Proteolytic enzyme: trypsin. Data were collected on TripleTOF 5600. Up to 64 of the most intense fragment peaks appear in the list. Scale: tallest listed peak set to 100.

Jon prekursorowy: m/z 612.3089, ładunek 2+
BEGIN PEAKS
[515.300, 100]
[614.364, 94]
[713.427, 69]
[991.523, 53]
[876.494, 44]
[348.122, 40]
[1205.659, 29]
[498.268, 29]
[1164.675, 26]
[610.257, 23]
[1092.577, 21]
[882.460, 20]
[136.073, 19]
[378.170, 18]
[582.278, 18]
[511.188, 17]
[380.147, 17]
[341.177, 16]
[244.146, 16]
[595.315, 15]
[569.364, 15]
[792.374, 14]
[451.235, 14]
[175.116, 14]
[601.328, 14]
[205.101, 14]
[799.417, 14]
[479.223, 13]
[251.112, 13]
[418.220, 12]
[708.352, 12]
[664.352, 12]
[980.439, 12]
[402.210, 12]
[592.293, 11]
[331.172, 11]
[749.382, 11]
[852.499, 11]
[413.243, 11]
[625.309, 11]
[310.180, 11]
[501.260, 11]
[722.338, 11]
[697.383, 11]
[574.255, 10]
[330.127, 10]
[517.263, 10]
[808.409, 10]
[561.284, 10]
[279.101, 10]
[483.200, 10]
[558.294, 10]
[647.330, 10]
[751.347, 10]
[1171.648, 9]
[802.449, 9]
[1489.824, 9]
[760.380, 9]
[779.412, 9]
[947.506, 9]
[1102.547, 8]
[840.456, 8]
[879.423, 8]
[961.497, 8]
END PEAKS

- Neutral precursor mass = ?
  In daltons, 1222.603, from (m/z − 1.00728) × 2.

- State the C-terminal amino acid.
  R, that is, arginine.

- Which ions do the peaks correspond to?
  y1 +R 175.116, y5 515.300, y6 +V 614.364, y7 +V 713.427, y8 +Y 876.494, y9 +D 991.523, y10 +T 1092.577, b3 +MTD 348.122, b4 +Y 511.188, b5 +V 610.257, y5-NH3 498.268, a2 205.101, DYV internal 378.170, TDY internal 380.147, Imm-Y 136.073

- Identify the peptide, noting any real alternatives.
  MTDYVVPSGVR
Estimated confidence: near certain

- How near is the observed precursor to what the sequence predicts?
  +1.3 ppm, based on a calculated m/z of 612.3081.

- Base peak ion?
  What appears at m/z 515.300 is y5, namely the last 5 residues (PSGVR), charge 1+.